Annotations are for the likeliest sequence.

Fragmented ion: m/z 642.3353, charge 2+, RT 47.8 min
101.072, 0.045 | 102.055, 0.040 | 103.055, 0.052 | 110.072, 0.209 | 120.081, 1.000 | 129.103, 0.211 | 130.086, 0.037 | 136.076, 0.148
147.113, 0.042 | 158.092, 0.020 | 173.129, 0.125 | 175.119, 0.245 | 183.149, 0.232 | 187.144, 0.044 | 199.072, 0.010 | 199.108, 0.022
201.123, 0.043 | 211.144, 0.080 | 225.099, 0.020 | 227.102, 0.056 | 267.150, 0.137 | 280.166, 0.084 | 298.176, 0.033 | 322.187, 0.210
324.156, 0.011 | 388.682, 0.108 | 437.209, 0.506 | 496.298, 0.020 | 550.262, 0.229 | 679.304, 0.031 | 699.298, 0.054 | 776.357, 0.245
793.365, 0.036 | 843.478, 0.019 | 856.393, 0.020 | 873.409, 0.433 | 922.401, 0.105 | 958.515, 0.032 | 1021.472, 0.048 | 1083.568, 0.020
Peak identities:
mz,ion
175.12,y1+
550.26,y4+
679.30,y5+
776.36,y6+
388.68,y6++
873.41,y7+
437.21,y7++
201.12,b2+
298.18,b3+
158.09,y1-NH3+
280.17,b3-H2O+
173.13,a2+
183.15,int(PL-CO)
199.11,int(PE-CO)
211.14,int(PL)
227.10,int(PE)
324.16,int(PPE)
699.30,int(PPEPYD)
102.06,E immonium
136.08,Y immonium
Interpretation: LSPLPPEPYDR - 0.99
Mods: none | Mass error: +0.2 ppm | Bonds covered: 7 of 10 | Order taken from the database: L1-S2, P8-D10

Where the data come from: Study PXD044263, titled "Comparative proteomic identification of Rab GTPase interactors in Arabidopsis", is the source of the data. Sample origin: Arabidopsis thaliana. Liquid-grown seedling roots treated with NAA; DTSSP crosslinking, microsome solubilisation in CHAPS, anti-GFP magnetic bead co-IP; short SDS-PAGE, in-gel trypsin digestion; C18 nanoLC 60 min gradient, Q Exactive HF, top-12 HCD. Recorded for this sample: strain: Col-0; material: roots; treatment: naphthyl acetic acid; dose: 5 µM; time: 3 days after treatment (17 days growth); medium: 0.3x Murashige and Skoog, 1% sucrose, liquid; extract: anti-GFP co-immunoprecipitation of crosslinked microsomes. Protein digestion was performed with trypsin.